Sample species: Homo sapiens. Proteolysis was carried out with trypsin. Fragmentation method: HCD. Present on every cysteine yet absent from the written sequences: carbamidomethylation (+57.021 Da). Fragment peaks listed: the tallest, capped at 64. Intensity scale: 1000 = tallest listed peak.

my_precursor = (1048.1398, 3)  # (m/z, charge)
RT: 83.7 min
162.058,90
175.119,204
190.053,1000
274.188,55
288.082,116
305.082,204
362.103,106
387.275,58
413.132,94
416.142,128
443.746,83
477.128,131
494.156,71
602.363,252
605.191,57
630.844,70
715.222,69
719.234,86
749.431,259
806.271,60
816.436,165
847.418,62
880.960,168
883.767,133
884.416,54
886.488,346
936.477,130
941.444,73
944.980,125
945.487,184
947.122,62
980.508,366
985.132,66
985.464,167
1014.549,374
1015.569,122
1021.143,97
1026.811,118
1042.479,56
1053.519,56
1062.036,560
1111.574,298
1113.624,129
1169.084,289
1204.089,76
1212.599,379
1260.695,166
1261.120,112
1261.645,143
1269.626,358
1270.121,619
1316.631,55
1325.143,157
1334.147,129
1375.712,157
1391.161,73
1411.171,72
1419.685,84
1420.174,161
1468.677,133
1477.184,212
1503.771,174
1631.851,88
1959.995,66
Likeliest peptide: [Carbamyl]-M[Oxidation]NGDQNSDVYAQEKQDFVQHFSQIVR 90%
Mods: carbamylation on the N-terminus and oxidation on M1
Calculated monoisotopic mass: 3141.4210 Da
Error: -7.5 ppm
Share of listed intensity explained: 67%
Measured neutral mass: 3141.398 Da
Order not fixed by the main ion series: M1-N2, D4-Q5, S22-Q23
Peaks accounted for: 1270.121 [y21++ isotope] | 1062.036 [y17++] | 1212.599 [y20++] | 1014.549 [y8] | 980.508 [y16++] | 1269.626 [y21++] | 886.488 [y7] | 1111.574 [y18++] | 1169.084 [y19++] | 749.431 [y6] | 602.363 [y5] | 175.119 [y1] | 945.487 [y15++ isotope] | 1503.771 [y12] | 880.960 [y14++] | 1260.695 [y10] | 816.436 [y13++] | 1420.174 [y24++ isotope] | 1375.712 [y11] | 1325.143 [y22-NH3++] | 936.477 [y15-NH3++] | 1113.624 [y9] | 944.980 [y15++] | 1026.811 [precursor-CH4SO+++] | 1261.120 [y21-NH3++] | 1631.851 [y13] | 719.234 [b6] | 1419.685 [y24++] | 443.746 [y7++] | 1204.089 [y20-NH3++] | 1391.161 [y23++] | 1411.171 [y24-NH3++] | 630.844 [y10++] | 1959.995 [y16] | 806.271 [b7] | 387.275 [y3] | 605.191 [b5] | 1053.519 [y17-NH3++] | 1042.479 [precursor-NH3+++] | 274.188 [y2]